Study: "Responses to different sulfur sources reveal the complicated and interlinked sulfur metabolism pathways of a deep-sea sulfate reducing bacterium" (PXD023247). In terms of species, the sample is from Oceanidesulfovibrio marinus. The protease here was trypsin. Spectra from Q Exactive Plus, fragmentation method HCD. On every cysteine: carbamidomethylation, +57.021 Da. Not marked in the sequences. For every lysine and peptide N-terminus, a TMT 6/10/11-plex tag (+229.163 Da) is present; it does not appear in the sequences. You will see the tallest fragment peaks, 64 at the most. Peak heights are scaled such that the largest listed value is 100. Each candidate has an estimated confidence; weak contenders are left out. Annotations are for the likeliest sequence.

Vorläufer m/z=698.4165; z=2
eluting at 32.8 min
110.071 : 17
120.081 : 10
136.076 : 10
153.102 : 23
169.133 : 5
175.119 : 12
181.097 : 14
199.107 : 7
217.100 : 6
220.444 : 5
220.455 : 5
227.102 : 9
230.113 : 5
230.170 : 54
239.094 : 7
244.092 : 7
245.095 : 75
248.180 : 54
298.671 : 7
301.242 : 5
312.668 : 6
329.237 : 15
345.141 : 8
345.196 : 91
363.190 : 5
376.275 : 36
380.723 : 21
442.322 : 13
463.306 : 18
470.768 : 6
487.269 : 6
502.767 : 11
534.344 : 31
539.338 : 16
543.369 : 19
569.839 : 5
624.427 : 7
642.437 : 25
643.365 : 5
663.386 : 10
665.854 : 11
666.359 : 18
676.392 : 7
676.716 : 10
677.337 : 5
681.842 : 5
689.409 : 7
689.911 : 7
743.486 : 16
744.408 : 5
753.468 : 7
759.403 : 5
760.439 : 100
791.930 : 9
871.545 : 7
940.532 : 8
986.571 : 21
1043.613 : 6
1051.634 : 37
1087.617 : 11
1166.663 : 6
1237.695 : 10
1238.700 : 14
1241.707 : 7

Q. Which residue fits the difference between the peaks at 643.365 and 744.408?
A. A gap of 101.043 fits threonine (T), residue mass 101.048.

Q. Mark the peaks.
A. 136.076 = imm(Y), 230.170 = whole tag, 345.196 = b1, 376.275 = y1, 539.338 = y2, 643.365 = b4, 689.409 = precursor-18^2, 689.911 = precursor-18^2 M+1, 744.408 = b5, 753.468 = y4, 1051.634 = y7

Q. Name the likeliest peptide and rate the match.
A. N[+0.9840]GLQTIYK, probability 99%

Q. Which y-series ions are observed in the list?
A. y1, y2, y4 and y7.

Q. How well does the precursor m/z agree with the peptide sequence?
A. From the calculated m/z, 698.4160, an error of +0.7 ppm follows.

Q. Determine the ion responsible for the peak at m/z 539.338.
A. The ion observed at m/z 539.338 is y2. It represents the last 2 residues (YK), charge 1+.

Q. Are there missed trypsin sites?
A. Zero.